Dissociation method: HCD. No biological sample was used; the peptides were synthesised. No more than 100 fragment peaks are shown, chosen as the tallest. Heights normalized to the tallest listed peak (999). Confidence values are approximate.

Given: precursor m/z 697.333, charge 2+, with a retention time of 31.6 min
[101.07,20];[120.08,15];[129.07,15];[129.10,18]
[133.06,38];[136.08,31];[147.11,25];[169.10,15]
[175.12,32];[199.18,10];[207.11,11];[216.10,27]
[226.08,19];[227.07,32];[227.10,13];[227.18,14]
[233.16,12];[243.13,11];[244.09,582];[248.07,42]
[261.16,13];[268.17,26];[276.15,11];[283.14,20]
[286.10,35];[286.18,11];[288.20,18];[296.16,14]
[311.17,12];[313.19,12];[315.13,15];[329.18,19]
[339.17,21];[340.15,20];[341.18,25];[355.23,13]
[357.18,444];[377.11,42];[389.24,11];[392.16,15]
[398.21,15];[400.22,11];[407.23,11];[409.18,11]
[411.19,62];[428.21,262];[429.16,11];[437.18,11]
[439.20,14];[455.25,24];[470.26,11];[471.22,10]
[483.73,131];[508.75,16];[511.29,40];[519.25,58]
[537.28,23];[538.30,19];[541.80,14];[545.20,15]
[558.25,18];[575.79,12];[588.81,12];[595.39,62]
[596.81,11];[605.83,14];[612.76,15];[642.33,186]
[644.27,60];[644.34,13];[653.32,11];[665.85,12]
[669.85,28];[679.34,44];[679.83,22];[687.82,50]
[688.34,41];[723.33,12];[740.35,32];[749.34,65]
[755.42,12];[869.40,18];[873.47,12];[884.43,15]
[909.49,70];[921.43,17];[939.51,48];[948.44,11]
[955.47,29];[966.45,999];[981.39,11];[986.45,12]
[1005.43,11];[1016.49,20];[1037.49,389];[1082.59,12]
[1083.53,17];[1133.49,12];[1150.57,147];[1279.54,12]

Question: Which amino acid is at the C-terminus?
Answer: Arginine, symbol R.

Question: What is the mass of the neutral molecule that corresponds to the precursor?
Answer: 1392.651 Da, obtained as 2 × (m/z − 1.00728).

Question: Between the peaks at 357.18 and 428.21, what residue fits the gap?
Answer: Peak-to-peak difference 71.03; matches alanine (A), residue mass 71.04.

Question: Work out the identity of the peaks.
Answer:
m/z 175.12: y1
m/z 288.20: y2
m/z 538.30: y4
m/z 653.32: y5
m/z 740.35: y6
m/z 869.40: y7
m/z 966.45: y8
m/z 483.73: y8++
m/z 1037.49: y9
m/z 519.25: y9++
m/z 1150.57: y10
m/z 575.79: y10++
m/z 244.09: b2
m/z 357.18: b3
m/z 428.21: b4
m/z 948.44: y8-H2O
m/z 226.08: b2-H2O
m/z 227.07: b2-NH3
m/z 339.17: b3-H2O
m/z 340.15: b3-NH3
m/z 411.19: b4-NH3
m/z 723.33: b7-H2O
m/z 216.10: a2
m/z 329.18: a3
m/z 400.22: a4
m/z 169.10: int AP
m/z 227.10: int PE
m/z 313.19: int QIA
m/z 429.16: int PESD
m/z 101.07: imm Q
m/z 136.08: imm Y

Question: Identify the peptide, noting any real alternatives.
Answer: DQIAPESDYSLR (prob. 99%)

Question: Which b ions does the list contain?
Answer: b2, b3 and b4.

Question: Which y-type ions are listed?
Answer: y1, y2, y4, y5, y6, y7, y8, y9 and y10.

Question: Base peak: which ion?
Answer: m/z: 966.45 | Ion: y8 | Description: the last 8 residues (PESDYSLR), charge 1+